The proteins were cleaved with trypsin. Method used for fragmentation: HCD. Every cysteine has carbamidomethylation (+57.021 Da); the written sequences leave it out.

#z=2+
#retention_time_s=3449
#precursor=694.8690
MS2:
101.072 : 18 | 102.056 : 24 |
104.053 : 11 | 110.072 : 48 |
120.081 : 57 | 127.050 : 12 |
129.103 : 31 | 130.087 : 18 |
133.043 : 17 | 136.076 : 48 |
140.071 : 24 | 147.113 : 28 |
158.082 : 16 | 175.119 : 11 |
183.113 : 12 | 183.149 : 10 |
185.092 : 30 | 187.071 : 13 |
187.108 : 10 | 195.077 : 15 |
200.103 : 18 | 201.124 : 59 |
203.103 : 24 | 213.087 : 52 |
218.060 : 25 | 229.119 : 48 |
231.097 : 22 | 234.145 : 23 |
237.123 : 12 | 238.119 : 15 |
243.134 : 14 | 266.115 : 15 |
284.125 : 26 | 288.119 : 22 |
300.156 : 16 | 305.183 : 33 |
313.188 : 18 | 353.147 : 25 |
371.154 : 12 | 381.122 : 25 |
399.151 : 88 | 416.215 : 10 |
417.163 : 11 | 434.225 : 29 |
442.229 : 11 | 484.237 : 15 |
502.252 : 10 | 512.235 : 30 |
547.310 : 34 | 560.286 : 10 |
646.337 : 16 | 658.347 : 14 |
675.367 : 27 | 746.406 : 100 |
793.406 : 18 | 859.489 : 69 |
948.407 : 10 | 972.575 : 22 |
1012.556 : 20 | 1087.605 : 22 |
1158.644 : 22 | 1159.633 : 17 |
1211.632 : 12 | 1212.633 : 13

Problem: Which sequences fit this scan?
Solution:
#1 ETADLLAQLEASK	99%

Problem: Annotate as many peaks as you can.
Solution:
ion	m/z
y1	147.113
y2	234.145
y3	305.183
y4	434.225
y5	547.310
y6	675.367
y7	746.406
y8	859.489
y9	972.575
y10	1087.605
y11	1158.644
b2	231.097
b4	417.163
y1-H2O	129.103
y1-NH3	130.087
y4-H2O	416.215
y6-NH3	658.347
b2-H2O	213.087
b3-H2O	284.125
b4-H2O	399.151
b5-H2O	512.235
a1	102.056
a2	203.103
int. AD	187.071
int. AQ	200.103
int. DL-CO	201.124
int. DL	229.119
int. LE	243.134
int. TAD	288.119
int. ADL	300.156
int. LAQ	313.188
int. AQLE	442.229
imm(Q)	101.072

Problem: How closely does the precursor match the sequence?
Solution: m/z (calc) = 694.8670; error = +2.9 ppm.

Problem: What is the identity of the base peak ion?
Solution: m/z 746.406, ion y7, the last 7 residues (AQLEASK), charge 1+.

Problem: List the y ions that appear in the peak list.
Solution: y1, y2, y3, y4, y5, y6, y7, y8, y9, y10 and y11.

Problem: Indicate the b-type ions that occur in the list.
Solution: b2 and b4.